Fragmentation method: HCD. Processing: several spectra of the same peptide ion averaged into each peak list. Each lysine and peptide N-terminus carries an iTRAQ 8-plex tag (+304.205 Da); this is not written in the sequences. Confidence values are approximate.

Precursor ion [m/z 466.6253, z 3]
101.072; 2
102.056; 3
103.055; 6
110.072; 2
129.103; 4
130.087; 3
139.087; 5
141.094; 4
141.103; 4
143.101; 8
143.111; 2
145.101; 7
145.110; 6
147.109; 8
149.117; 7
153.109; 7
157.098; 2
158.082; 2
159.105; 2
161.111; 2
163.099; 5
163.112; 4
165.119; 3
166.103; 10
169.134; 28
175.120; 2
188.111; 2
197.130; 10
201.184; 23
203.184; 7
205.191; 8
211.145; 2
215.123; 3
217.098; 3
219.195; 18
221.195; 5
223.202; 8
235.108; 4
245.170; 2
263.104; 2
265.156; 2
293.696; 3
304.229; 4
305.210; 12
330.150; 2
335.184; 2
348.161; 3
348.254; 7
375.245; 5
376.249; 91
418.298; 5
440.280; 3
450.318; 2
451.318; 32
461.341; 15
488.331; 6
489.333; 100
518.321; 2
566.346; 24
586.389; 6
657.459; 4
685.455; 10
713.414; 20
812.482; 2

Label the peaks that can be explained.
  451.318 y1
  566.346 y2
  713.414 y3
  812.482 y4
  376.249 b1
  489.333 b2
  586.389 b3
  685.455 b4
  348.254 a1
  461.341 a2
  657.459 a4
  169.134 int PV-CO
  197.130 int PV
  211.145 int LP
  235.108 int FD-CO
  263.104 int FD
  305.210 intact tag

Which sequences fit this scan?
ALPVFDK
Conf.: 0.99